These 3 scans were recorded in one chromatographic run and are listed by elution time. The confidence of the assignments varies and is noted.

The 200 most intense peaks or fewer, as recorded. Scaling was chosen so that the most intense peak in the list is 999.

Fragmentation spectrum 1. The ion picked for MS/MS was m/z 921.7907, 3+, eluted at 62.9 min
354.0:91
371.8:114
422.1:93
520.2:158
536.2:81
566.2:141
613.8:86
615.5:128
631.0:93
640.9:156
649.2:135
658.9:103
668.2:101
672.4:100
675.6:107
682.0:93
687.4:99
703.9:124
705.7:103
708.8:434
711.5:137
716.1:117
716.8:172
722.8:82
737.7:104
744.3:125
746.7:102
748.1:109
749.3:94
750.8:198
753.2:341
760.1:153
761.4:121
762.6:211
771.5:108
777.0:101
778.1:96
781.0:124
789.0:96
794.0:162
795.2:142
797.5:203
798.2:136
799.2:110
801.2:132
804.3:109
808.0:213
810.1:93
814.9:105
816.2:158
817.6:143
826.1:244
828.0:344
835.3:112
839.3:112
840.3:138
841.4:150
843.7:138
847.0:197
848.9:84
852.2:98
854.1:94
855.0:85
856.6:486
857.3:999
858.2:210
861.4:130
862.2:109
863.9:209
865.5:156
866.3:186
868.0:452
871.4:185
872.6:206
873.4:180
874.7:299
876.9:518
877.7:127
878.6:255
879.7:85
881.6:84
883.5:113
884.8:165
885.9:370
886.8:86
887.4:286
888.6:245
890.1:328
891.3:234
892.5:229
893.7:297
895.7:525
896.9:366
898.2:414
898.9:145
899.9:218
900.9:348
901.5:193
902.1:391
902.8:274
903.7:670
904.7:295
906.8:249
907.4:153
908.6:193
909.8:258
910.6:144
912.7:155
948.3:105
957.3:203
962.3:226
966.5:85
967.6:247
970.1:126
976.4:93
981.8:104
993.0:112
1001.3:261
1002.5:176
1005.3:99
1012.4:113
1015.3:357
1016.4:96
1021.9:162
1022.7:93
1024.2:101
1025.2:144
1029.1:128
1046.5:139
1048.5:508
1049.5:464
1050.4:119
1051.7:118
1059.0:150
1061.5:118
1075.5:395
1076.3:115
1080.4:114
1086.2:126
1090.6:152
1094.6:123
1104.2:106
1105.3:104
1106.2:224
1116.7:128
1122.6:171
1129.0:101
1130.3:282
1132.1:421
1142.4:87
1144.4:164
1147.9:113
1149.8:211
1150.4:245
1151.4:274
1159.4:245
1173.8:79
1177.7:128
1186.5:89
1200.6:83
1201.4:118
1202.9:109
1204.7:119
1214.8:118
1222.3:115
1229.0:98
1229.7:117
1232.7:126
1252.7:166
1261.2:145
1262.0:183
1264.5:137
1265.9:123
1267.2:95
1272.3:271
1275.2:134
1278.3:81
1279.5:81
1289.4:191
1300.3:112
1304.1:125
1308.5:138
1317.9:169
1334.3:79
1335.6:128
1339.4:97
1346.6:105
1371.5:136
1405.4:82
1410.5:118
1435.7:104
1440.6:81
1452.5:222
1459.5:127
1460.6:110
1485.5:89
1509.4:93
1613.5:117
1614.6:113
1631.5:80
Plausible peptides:
1. ELEEISERLEEAGGATSAQ[Deamidated]IEMNKK | more likely than not
2. ELEEISERLEEAGGATSAQIEMNKK via the M+1 peak | less likely
Fragment ions, taking the likeliest candidate: y4 520.2 | y5 649.2 | y14++ 703.9 | y6 762.6 | b17++ 901.5 | y18++ 967.6 | y20++ 1075.5 | b21++ 1122.6 | y21++ 1132.1 | y10 1150.4 | y23++ 1261.2 | y24++ 1317.9 | y13 1335.6

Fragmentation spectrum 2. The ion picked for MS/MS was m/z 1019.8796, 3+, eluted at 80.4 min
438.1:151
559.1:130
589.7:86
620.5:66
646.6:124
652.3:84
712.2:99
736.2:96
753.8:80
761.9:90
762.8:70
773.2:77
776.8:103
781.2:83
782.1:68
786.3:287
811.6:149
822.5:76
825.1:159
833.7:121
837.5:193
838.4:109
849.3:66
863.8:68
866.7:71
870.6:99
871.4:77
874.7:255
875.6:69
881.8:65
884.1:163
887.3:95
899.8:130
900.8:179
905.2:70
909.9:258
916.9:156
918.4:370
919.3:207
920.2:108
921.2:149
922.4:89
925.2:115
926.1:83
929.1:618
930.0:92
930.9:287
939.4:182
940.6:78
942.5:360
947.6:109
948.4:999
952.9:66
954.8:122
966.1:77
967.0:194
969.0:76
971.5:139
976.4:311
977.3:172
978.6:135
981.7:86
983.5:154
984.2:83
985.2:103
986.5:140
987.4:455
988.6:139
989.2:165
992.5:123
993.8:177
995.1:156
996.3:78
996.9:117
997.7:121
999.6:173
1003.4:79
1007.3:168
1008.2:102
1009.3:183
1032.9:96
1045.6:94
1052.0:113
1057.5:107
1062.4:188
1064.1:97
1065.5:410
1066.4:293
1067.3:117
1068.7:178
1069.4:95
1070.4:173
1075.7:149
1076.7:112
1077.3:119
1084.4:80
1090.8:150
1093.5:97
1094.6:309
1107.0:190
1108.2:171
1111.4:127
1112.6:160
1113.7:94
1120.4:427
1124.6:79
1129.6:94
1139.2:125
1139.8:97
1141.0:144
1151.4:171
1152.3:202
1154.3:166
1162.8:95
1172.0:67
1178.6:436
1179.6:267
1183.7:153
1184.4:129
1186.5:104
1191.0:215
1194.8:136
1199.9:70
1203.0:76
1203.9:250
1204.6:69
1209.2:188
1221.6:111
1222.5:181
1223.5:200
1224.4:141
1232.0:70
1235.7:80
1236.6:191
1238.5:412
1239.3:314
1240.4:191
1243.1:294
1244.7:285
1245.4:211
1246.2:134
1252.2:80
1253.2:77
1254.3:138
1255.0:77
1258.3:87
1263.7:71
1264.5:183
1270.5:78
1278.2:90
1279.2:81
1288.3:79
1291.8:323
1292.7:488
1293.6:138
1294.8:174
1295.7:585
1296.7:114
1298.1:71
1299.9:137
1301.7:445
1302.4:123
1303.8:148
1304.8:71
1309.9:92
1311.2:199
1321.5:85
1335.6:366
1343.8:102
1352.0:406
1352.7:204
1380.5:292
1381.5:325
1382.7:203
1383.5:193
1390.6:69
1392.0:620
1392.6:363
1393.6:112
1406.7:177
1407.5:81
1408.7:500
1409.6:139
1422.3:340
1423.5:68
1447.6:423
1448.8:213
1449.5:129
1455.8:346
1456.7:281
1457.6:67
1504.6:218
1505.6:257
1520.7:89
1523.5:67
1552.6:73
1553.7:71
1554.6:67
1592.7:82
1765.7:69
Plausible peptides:
1. QLLLTADDRVNPCIGGVILFHETLYEK | almost certain
Mods: none | Intensity explained: 13%
Fragment ions: b11++ 620.5 | b14++ 776.8 | b8 870.6 | y16++ 909.9 | y17++ 967.0 | y19++ 1094.6 | y20++ 1152.3 | b22++ 1203.0 | y10 1292.7 | y10 isotope 1293.6 | y23++ 1295.7 | y24++ 1352.0 | b25++ or y11 1392.0 | y25++ 1408.7 | y13 1505.6 | b14 1552.6 | b14 isotope 1553.7 | b17 1765.7

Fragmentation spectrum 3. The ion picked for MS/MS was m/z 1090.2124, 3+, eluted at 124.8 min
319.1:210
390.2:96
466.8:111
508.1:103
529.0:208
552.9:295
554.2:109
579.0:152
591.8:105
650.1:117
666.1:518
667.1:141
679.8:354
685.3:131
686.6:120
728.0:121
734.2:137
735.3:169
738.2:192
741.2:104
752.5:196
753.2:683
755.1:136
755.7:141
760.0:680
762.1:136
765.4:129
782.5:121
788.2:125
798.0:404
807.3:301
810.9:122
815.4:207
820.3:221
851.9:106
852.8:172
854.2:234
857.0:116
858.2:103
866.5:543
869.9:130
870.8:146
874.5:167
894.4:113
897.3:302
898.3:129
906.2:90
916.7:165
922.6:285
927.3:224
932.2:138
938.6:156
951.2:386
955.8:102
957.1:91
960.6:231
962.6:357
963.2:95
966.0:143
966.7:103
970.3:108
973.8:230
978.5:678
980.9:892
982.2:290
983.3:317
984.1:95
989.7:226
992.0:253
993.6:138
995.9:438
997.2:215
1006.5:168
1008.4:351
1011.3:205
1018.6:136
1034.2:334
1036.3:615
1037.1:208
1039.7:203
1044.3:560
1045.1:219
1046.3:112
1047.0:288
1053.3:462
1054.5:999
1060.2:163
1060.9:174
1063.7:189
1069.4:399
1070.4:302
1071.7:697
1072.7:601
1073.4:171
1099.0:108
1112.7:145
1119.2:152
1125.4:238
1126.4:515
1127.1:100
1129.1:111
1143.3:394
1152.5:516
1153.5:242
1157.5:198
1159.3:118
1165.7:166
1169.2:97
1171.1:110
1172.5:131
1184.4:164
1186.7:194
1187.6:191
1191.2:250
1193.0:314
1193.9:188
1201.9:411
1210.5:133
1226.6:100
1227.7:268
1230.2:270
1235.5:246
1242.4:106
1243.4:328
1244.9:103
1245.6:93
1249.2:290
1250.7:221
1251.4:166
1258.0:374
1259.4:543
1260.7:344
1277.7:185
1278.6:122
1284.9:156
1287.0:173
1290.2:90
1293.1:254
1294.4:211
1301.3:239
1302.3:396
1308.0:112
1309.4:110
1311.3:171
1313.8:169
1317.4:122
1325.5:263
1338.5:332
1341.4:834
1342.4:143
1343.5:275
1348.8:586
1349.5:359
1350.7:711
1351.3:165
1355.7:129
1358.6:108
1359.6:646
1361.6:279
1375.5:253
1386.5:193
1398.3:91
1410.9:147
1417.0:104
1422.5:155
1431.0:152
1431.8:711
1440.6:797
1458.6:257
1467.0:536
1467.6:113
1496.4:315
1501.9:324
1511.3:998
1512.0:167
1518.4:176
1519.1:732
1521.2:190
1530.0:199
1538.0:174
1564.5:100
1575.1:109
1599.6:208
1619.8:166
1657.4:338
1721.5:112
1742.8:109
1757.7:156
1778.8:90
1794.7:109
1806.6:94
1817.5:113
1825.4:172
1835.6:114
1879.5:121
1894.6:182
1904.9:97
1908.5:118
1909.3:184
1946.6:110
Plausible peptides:
1. MTQIMFETFNVPAM[Oxidation]YVAIQAVLSLYASGR via the M+1 peak | highly likely
Mods: oxidation on M14 | Intensity explained: 16%
Fragment ions: y3 319.1 | y4 390.2 | y6 666.1 | y6 isotope 667.1 | y7-H2O or b6-NH3 735.3 | y7 753.2 | y8 866.5 | b16++ 960.6 | b17++ 995.9 | y10 1036.3 | y21++ or b20-H2O++ 1143.3 | b20++ 1152.5 | b21++ 1201.9 | b10 1243.4 | b22++ 1258.0 | y12 1277.7 | y12 isotope 1278.6 | y13 1348.8 | y27++ 1518.4 | b27++ 1519.1 | y16 1757.7

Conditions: The peptides come from proteins digested with trypsin. The fragmentation method was CID. MS2 resolution: low (0.5 m/z tolerance).